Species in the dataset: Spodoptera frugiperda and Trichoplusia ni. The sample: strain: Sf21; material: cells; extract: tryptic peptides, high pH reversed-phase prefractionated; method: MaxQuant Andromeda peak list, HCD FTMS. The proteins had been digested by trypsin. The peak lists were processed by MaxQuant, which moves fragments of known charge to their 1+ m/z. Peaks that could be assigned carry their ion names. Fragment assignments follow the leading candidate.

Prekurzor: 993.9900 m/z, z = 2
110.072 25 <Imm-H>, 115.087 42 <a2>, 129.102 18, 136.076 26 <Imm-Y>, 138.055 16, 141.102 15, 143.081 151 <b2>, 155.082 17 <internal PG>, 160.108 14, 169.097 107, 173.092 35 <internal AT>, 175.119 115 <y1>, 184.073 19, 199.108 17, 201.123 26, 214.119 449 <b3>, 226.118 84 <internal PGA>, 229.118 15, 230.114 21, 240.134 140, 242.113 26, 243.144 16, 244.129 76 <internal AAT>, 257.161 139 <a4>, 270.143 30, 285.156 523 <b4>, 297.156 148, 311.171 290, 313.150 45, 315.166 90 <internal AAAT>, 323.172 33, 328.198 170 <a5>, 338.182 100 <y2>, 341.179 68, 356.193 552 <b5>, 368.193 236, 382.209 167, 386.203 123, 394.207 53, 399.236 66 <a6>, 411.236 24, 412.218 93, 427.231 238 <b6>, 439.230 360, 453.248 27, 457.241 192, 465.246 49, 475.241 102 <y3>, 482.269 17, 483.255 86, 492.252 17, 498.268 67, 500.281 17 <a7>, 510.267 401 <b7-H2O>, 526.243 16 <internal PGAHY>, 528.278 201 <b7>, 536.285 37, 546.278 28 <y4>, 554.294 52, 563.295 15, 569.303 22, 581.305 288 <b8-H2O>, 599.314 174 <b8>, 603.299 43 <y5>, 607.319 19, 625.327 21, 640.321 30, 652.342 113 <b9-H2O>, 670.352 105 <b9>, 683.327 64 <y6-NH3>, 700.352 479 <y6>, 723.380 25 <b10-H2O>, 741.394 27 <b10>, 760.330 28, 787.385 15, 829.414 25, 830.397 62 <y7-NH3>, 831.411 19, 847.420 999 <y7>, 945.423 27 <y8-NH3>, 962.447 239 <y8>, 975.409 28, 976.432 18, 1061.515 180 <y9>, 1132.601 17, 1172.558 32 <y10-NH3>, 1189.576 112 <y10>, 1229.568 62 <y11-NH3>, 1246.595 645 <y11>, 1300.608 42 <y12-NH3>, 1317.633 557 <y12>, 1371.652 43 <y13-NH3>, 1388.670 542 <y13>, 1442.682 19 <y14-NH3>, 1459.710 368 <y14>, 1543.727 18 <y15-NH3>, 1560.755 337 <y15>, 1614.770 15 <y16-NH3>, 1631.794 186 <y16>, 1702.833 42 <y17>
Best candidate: AAAAAATAAAGQVDFPGAHYR
Reliability: 99%
Also possible: n/a
Elemental formula: C87H131N27O27 | Calculated monoisotopic mass: 1985.9708 Da | Precursor error: -2.7 ppm | Matched intensity: 76% | Bonds covered: 19 of 20 | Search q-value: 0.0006